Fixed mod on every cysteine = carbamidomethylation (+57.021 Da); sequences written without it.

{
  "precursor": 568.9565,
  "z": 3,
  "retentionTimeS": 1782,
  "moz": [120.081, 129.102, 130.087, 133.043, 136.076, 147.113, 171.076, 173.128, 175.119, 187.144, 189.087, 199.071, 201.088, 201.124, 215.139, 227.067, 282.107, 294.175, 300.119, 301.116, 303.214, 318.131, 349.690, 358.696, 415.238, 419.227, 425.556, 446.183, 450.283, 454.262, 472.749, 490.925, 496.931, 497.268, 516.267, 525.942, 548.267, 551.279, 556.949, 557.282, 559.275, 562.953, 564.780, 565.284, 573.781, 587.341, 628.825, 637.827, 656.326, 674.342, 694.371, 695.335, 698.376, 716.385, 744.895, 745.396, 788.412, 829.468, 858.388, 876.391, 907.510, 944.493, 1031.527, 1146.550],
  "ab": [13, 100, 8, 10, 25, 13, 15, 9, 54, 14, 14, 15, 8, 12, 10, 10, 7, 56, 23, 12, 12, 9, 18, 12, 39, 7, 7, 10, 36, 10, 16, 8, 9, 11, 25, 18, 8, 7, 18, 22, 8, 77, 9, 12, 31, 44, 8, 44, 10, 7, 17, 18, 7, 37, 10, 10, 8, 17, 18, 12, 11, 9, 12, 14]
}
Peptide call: ESTLKDSDLEHFKR - 0.99
PTMs: none; Theoretical neutral mass: 1703.8479 Da; Mass error: -0.1 ppm; Share of listed intensity explained: 69%; Bond coverage: 13 of 13; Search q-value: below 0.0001; Protein match: Apolipoprotein M (LOC127358085, A0A8P4G5L4); Protein's organism: Dicentrarchus labrax; Measured neutral mass: 1703.848 Da; Order not shown by the fragments: none
Fragment assignments: 175.119: y(1) | 303.214: y(2) | 450.283: y(3) | 587.341: y(4) | 294.175: y(4)^2 | 716.385: y(5) | 358.696: y(5)^2 | 829.468: y(6) | 415.238: y(6)^2 | 944.493: y(7) | 472.749: y(7)^2 | 1031.527: y(8) | 516.267: y(8)^2 | 1146.550: y(9) | 573.781: y(9)^2 | 637.827: y(10)^2 | 694.371: y(11)^2 | 744.895: y(12)^2 | 496.931: y(12)^3 | 788.412: y(13)^2 | 525.942: y(13)^3 | 318.131: b(3) | 674.342: b(6) | 876.391: b(8) | 698.376: y(5)-18 | 349.690: y(5)-18^2 | 564.780: y(9)-18^2 | 628.825: y(10)-18^2 | 199.071: b(2)-18 | 300.119: b(3)-18 | 656.326: b(6)-18 | 858.388: b(8)-18 | 189.087: a(2) | 562.953: parent-18^3 | 187.144: TL-28 internal | 215.139: TL internal | 120.081: imm. F | 497.268: y(12)^3 13C | 565.284: y(9)-18^2 13C | 745.396: y(12)^2 13C

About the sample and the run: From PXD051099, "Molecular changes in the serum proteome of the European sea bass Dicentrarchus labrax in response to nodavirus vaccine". The material is from Dicentrarchus labrax. Sample conditions: material: blood serum. Protease: trypsin. Instrument of acquisition: Orbitrap Exploris 480.